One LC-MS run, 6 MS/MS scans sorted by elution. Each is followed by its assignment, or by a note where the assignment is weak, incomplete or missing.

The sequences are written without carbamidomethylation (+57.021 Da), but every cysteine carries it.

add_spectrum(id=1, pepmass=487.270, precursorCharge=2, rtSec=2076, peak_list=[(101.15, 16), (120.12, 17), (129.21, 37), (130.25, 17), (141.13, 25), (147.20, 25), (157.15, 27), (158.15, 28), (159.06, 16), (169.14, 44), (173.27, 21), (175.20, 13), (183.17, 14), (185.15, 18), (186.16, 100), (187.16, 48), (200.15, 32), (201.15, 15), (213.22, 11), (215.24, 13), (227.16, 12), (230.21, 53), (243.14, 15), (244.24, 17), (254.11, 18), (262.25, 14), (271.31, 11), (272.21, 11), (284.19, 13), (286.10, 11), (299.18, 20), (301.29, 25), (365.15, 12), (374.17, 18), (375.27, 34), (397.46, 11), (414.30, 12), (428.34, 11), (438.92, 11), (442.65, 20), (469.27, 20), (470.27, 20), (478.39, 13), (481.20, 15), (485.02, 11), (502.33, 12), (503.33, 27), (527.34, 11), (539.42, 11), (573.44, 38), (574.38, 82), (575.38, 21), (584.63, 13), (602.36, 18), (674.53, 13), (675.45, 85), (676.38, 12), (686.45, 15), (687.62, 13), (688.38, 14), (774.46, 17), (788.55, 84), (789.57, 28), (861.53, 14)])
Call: ANLTAQIN(+0.98)K 0.80; alternatively ANLTAQ(+0.98)INK 0.15
Positional isomers that this scan does not fully resolve.
Matched peaks, taking the likeliest candidate: 147.20: y1; 262.25: y2; 375.27: y3; 503.33: y4; 574.38: y5; 675.45: y6; 788.55: y7; 186.16: b2; 299.18: b3; 129.21: y1-H2O; 244.24: y2-H2O; 169.14: b2-NH3; 158.15: a2; 271.31: a3; 478.39: precursor-H2O^2; 575.38: y5 iso1; 676.38: y6 iso1; 789.57: y7 iso1

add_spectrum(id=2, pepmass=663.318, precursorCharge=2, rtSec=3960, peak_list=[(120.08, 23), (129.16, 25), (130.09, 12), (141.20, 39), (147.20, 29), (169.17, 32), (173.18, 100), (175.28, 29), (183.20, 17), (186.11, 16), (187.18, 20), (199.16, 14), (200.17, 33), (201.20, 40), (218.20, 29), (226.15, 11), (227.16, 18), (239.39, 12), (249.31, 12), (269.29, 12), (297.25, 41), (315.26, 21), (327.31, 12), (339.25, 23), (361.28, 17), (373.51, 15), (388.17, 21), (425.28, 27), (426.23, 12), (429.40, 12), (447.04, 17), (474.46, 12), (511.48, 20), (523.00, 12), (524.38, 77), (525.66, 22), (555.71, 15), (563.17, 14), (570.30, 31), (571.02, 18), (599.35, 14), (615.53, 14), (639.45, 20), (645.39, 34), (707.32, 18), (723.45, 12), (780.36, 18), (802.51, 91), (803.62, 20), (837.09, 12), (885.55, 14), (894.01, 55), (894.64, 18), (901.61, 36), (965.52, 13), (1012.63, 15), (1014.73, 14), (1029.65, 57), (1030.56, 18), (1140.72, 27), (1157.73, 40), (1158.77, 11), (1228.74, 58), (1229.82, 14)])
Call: PAQQVYDYWR 0.99
Backbone bonds with an ion: 8 of 9
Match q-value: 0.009
Source protein: Coenzyme Q-binding protein COQ10 START domain-containing protein (DR_2377, Q9RRV8)
Matched peaks: 175.28: y1; 361.28: y2; 639.45: y4; 802.51: y5; 901.61: y6; 1029.65: y7; 1157.73: y8; 1228.74: y9; 169.17: b2; 297.25: b3; 425.28: b4; 965.52: b8; 1012.63: y7-NH3; 141.20: a2; 269.29: a3; 524.38: y3 or b5; 803.62: y5 iso1; 1030.56: y7 iso1; 1158.77: y8 iso1; 1229.82: y9 iso1

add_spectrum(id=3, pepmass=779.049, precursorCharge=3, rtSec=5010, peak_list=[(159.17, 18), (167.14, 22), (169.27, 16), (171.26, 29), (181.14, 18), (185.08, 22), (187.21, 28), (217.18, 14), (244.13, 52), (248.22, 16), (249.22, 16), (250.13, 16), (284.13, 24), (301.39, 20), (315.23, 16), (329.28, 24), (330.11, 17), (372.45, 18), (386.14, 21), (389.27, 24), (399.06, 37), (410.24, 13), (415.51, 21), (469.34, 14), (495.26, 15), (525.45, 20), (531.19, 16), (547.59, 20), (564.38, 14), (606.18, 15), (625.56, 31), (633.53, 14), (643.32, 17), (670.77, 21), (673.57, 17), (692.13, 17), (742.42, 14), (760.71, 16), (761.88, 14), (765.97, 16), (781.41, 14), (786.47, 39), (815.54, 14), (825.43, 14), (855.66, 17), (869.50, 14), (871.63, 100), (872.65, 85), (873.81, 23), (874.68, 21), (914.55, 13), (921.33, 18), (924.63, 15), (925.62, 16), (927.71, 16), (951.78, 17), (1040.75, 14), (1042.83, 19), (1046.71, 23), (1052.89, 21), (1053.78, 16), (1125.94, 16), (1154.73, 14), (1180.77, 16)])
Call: VPCGDGVGEPWQGAAVEHVLTR selected as M+1 0.35
Matched peaks: 389.27: y3; 625.56: y5; 924.63: y8; 1052.89: y10; 1180.77: y11; 742.42: b8; 871.63: b9; 1154.73: b11; 670.77: b13^2; 855.66: b17^2; 169.27: a2; 329.28: a3; 159.17: immonium W; 1053.78: y10 iso1

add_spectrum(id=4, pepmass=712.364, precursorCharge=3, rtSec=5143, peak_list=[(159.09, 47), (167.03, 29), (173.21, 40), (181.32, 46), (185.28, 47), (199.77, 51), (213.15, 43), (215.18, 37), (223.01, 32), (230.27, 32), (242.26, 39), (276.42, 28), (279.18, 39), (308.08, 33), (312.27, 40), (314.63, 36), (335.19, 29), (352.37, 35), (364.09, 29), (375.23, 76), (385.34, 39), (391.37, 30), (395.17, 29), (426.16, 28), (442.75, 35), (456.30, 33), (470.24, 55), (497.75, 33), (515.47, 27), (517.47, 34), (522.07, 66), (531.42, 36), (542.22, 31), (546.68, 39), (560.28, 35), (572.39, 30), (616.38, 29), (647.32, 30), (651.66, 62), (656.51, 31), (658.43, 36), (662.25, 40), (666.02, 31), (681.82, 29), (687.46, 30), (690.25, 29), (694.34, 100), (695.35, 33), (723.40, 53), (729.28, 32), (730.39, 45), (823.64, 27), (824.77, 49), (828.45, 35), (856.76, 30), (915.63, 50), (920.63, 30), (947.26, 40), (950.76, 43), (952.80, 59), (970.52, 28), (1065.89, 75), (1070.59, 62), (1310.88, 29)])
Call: IQPGM(+15.99)GGTPDVIETAYLVEK selected as M+1 0.80
Matched peaks: 276.42: y2; 375.23: y3; 651.66: y5; 823.64: y7; 952.80: y8; 1065.89: y9; 947.26: y18^2; 242.26: b2; 970.52: b10; 656.51: b13^2; 515.47: a5; 572.39: a6

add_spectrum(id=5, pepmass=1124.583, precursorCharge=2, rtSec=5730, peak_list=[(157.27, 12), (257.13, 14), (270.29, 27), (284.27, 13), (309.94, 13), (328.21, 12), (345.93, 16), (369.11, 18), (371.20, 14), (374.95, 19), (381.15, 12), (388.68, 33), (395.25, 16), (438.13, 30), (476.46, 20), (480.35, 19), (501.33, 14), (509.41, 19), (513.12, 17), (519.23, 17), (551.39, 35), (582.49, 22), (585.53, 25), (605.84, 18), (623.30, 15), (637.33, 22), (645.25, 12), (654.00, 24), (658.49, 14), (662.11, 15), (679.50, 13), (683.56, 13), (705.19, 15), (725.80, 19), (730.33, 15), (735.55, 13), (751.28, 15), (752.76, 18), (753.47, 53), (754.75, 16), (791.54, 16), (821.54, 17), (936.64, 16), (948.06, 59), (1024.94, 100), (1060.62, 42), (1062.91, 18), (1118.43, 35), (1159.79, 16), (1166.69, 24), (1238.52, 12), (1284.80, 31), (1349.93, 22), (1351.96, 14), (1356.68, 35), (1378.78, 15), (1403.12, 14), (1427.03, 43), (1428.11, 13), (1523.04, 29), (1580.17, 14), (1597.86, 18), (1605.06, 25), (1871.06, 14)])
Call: none found

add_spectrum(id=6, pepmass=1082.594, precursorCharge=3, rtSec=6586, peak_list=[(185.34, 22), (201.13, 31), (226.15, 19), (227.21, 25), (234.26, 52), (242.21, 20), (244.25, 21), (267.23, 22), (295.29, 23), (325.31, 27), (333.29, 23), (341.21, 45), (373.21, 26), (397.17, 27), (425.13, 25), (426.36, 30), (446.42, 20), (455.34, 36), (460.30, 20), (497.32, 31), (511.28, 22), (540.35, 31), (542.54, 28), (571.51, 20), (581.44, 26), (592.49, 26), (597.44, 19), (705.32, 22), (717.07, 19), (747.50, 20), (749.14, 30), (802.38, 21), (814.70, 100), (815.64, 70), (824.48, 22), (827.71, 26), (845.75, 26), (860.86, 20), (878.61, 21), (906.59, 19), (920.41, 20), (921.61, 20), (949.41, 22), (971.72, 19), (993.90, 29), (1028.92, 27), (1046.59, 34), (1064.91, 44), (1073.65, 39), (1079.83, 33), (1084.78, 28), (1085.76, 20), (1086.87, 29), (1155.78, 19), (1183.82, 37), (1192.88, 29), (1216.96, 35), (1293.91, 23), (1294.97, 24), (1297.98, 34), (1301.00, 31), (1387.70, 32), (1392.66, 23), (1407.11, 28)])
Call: VIGAIDKEEEVIAEADGVITLHQPASILVSK selected as M+1 0.90
Backbone bonds with an ion: 11 of 30
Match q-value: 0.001
Source protein: DNA-directed RNA polymerase subunit beta' (rpoC, Q9RVW0)
Matched peaks: 234.26: y2; 333.29: y3; 446.42: y4; 814.70: y8; 1079.83: y10; 1192.88: y11; 1293.91: y12; 1407.11: y13; 1084.78: b10; 1183.82: b11; 592.49: b11^2; 749.14: b14^2; 920.41: b18^2; 971.72: b28^3; 542.54: y5-NH3; 185.34: a2; 1155.78: a11; 1085.76: b10 iso1

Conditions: Cleaved with trypsin. Dissociation method: HCD. Fragment m/z values are accurate only to about 0.5.